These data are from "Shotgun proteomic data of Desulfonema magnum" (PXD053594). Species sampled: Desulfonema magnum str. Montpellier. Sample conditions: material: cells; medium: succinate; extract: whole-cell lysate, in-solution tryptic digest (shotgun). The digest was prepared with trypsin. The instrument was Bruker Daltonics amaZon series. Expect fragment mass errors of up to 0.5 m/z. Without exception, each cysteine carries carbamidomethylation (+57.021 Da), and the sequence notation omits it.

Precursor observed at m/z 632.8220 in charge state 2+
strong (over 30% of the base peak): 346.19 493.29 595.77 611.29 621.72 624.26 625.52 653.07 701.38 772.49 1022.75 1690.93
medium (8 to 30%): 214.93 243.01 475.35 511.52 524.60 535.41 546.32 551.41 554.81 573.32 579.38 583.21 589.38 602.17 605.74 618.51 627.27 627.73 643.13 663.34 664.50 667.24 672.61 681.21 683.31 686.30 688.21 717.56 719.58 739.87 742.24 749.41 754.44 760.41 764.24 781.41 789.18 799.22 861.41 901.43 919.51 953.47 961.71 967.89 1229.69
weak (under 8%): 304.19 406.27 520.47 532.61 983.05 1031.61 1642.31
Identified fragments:
* 243.01 = b2
* 346.19 = y3
* 475.35 = y4-H2O
* 493.29 = y4
* 602.17 = b5
* 624.26 = precursor-H2O^2
* 663.34 = y6
* 683.31 = b6-H2O
* 701.38 = b6
* 754.44 = b7-H2O
* 764.24 = y7
* 772.49 = b7
* 901.43 = b8-H2O
* 919.51 = b8
* 1022.75 = y9
Match: LEEETVAFAQK
Probability correct: 99%
Formula: C56H89N13O20
Calculated monoisotopic mass: 1263.6347 Da
Precursor mass error: -4.1 ppm
Share of listed intensity explained: 37%
Cleavages seen: 6 of 10
Protein match: Enoyl-CoA hydratase domain-containing protein 3, mitochondrial (dnm_035630, A0A975BKS0)
Position in protein: 186-196
Organism: Desulfonema magnum